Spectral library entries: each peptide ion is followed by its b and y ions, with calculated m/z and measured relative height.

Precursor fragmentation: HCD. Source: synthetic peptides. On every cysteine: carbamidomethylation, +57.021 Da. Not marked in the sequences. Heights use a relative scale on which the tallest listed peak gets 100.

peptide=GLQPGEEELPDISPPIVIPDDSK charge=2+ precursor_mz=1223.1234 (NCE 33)
[561.251, 100.0] [y5]
[1080.594, 39.9] [y10]
[1492.789, 27.9] [y14]
[674.336, 18.2] [y6]
[1167.626, 15.9] [y11]
[234.145, 13.6] [y2]
[349.172, 13.2] [y3]
[773.404, 10.8] [y7]
[953.457, 10.6] [b9]
[983.541, 5.6] [y9]
[840.373, 5.3] [b8]
[171.113, 5.3] [b2]
[1365.653, 4.7] [b13]
[299.171, 4.4] [b3]
[464.199, 4.3] [y4]
[1278.621, 4.3] [b12]
[147.113, 3.7] [y1]

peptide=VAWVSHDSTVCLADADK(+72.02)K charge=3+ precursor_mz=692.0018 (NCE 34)
[347.229, 100.0] [y2]
[719.357, 85.8] [y6]
[648.320, 57.6] [y5]
[832.441, 40.7] [y7]
[533.293, 40.4] [y4]
[983.458, 28.3] [b9]
[147.113, 21.0] [y1]
[462.256, 19.7] [y3]
[171.113, 17.3] [b2]
[1082.526, 15.6] [b10]
[795.378, 12.4] [b7]
[882.410, 10.2] [b8]
[357.192, 9.5] [b3]
[680.352, 3.4] [b6]
[456.261, 3.3] [b4]

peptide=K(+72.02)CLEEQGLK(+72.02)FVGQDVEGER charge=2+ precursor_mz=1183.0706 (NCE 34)
[889.401, 100.0] [y8]
[1135.538, 80.3] [y10]
[1505.759, 59.0] [y13]
[1335.654, 53.0] [y11]
[589.294, 43.9] [y5]
[988.469, 42.7] [y9]
[175.119, 41.8] [y1]
[361.183, 38.1] [y3]
[1762.861, 18.6] [y15]
[1633.818, 17.4] [y14]
[704.321, 17.4] [y6]
[1448.738, 16.0] [y12]
[490.226, 14.8] [y4]
[1891.903, 9.6] [y16]
[832.380, 5.4] [y7]

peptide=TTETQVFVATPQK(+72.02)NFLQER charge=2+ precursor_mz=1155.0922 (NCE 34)
[1231.643, 100.0] [y9]
[1403.728, 68.3] [y11]
[1649.865, 35.4] [y13]
[1332.691, 35.0] [y10]
[1502.796, 29.4] [y12]
[1503.769, 25.9] [b13]
[175.119, 18.7] [y1]
[332.145, 10.3] [b3]
[806.416, 10.0] [y6]
[1748.933, 9.6] [y14]
[432.220, 8.3] [y3]
[561.251, 7.5] [b5]
[660.320, 7.1] [b6]
[433.193, 6.5] [b4]
[203.103, 6.0] [b2]
[304.162, 5.2] [y2]
[692.373, 5.1] [y5]
[1006.532, 4.6] [y7]
[545.304, 4.4] [y4]

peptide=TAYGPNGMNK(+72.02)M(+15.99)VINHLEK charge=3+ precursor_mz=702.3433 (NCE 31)
[173.092, 100.0] [b2]
[147.113, 71.3] [y1]
[640.341, 66.6] [y5]
[753.425, 50.6] [y6]
[856.927, 45.5] [y14++]
[885.437, 44.2] [y15++]
[276.155, 36.1] [y2]
[966.969, 23.4] [y16++]
[526.298, 23.1] [y4]
[500.268, 20.6] [y8++]
[999.529, 19.1] [y8]
[393.177, 18.0] [b4]
[808.400, 16.4] [y13++]
[751.379, 15.4] [y12++]
[389.239, 14.5] [y3]
[336.155, 13.2] [b3]
[852.494, 13.2] [y7]
[1313.688, 9.9] [y10]
[1501.750, 9.5] [y12]
[906.377, 6.2] [b9]
[1002.487, 4.5] [y17++]
[1199.645, 3.5] [y9]
[722.868, 2.6] [y11++]
[1615.793, 2.1] [y13]
[1444.729, 1.2] [y11]
[263.653, 0.4] [y4++]

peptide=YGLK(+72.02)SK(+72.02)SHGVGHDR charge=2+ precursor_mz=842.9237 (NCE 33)
[1151.555, 100.0] [y10]
[175.119, 54.6] [y1]
[640.316, 47.6] [y6]
[864.407, 45.8] [y8]
[777.375, 34.3] [y7]
[761.392, 32.9] [y13++]
[484.226, 31.2] [y4]
[1351.671, 23.5] [y11]
[1510.729, 23.1] [b13]
[1201.621, 20.9] [b10]

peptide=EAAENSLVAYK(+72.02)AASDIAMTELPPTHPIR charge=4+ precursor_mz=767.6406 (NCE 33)
[817.468, 100.0] [y7]
[409.238, 22.7] [y7++]
[1160.642, 18.5] [y10]
[930.552, 13.8] [y8]
[1362.720, 12.9] [y12]
[1291.683, 11.6] [y11]
[385.256, 11.5] [y3]
[720.415, 10.7] [y6]
[910.472, 9.7] [y17++]
[201.087, 9.4] [b2]
[1059.595, 8.6] [y9]
[885.431, 6.6] [b9]
[814.394, 6.0] [b8]
[175.119, 6.0] [y1]
[1048.495, 5.3] [b10]
[715.326, 5.2] [b7]
[272.124, 5.1] [b3]
[602.242, 4.7] [b6]
[522.315, 4.4] [y4]
[1010.530, 4.2] [y18++]
[874.954, 3.9] [y16++]
[839.435, 3.5] [y15++]
[360.711, 2.6] [y6++]
[681.864, 2.6] [y12++]
[646.345, 2.5] [y11++]
[624.809, 2.5] [b11++]
[1092.062, 2.3] [y19++]
[401.167, 2.2] [b4]
[1677.863, 1.6] [y15]
[431.232, 1.5] [y11+++]
[623.362, 1.5] [y5]

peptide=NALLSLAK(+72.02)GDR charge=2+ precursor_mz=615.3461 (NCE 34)
[818.437, 100.0] [y7]
[931.521, 89.7] [y8]
[299.171, 59.0] [b3]
[186.087, 33.7] [b2]
[618.321, 30.6] [y5]
[1044.605, 28.4] [y9]
[731.405, 22.6] [y6]
[175.119, 13.8] [y1]
[547.283, 11.9] [y4]
[347.167, 10.9] [y3]
[412.255, 2.6] [b4]
[499.287, 1.6] [b5]
[290.146, 1.4] [y2]
[1115.642, 1.1] [y10]
[466.264, 0.8] [y8++]
[366.206, 0.6] [y6++]
[409.722, 0.5] [y7++]

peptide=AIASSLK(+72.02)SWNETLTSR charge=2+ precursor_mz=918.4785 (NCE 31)
[1093.527, 100.0] [y9]
[175.119, 73.8] [y1]
[1006.495, 60.4] [y8]
[1293.643, 43.9] [y10]
[185.128, 42.7] [b2]
[256.166, 41.9] [b3]
[820.416, 29.5] [y7]
[577.330, 21.9] [y5]
[343.198, 16.1] [b4]
[262.151, 15.5] [y2]
[706.373, 12.3] [y6]
[1493.759, 9.4] [y12]
[363.199, 9.3] [y3]
[680.841, 8.5] [b12++]
[1473.758, 8.1] [b13]
[543.314, 6.8] [b6]
[430.230, 6.3] [b5]
[647.325, 5.9] [y10++]
[737.383, 4.0] [b13++]
[547.267, 2.6] [y9++]

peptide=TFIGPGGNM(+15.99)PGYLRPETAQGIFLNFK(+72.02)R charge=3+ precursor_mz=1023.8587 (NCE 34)
[1090.087, 100.0] [y18++]
[249.123, 90.0] [b2]
[175.119, 46.5] [y1]
[1217.615, 26.5] [b23++]
[896.499, 22.6] [y6]
[1066.604, 20.3] [y8]
[1002.486, 19.5] [b19++]
[874.976, 18.9] [y14++]
[1592.843, 17.0] [y13]
[1366.748, 11.4] [y11]
[636.346, 11.1] [y4]
[1013.049, 10.6] [y16++]
[1326.174, 10.5] [y23++]
[931.518, 10.2] [y15++]
[1354.684, 10.2] [y24++]
[1041.560, 9.7] [y17++]
[749.430, 8.6] [y5]
[1220.626, 8.1] [y20++]
[362.207, 8.0] [b3]
[419.229, 6.5] [b4]
[1163.604, 6.1] [y19++]
[1277.647, 5.7] [y22++]
[375.235, 4.3] [y2]